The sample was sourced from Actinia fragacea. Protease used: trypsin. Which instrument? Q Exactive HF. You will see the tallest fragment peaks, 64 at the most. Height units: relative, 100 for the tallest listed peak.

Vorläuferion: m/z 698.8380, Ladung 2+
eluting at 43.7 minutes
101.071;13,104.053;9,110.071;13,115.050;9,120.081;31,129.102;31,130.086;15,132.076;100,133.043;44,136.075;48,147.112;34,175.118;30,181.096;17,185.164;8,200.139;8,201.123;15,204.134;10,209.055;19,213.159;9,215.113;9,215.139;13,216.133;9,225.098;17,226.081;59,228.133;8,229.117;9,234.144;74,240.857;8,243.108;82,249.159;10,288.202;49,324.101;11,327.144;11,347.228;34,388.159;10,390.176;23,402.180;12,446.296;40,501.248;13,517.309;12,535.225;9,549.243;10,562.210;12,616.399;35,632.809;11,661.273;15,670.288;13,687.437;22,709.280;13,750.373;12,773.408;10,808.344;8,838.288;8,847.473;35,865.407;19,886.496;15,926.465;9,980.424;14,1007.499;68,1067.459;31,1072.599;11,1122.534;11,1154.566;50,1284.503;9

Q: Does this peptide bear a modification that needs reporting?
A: Yes, it carries carbamidomethylation on C4 and carbamidomethylation on C5.

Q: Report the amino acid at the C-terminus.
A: Lysine (K)

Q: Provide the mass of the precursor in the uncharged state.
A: The calculation (m/z − 1.00728) × 2 returns 1395.661 Da.

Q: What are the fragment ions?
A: y1 +K = 147.112 | y2 +S = 234.144 | y3 +I = 347.228 | y4 +V = 446.296 | y6 +GI = 616.399 | y7 +A = 687.437 | y8 +C(cam) = 847.473 | y9 +C(cam) = 1007.499 | y10 +F = 1154.566 | b2 +NQ = 243.108 | b3 +F = 390.176 | b7 = 838.288 | y1-H2O = 129.102 | y1-NH3 = 130.086 | y2-H2O = 216.133 | y11-H2O++ = 632.809 | b2-H2O = 225.098 | b2-NH3 = 226.081 | a2 = 215.113 | int(IV-CO) = 185.164 | int(IS) = 201.123 | int(IV) = 213.159 | int(C(cam)AGI) = 402.180 | Q immonium = 101.071 | F immonium = 120.081 | C(cam) immonium = 133.043

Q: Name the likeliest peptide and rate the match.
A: NQFC(cam)C(cam)AGIVISK
Certainty: 99%
Other possibilities: none

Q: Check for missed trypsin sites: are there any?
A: No missed sites.

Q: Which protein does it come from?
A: Galaxin-like (LOC116287633, A0A6P8H3Z4, Actinia tenebrosa), residues 115 to 126.

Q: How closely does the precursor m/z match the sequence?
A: The expected m/z is 698.8392, making the error -1.7 ppm.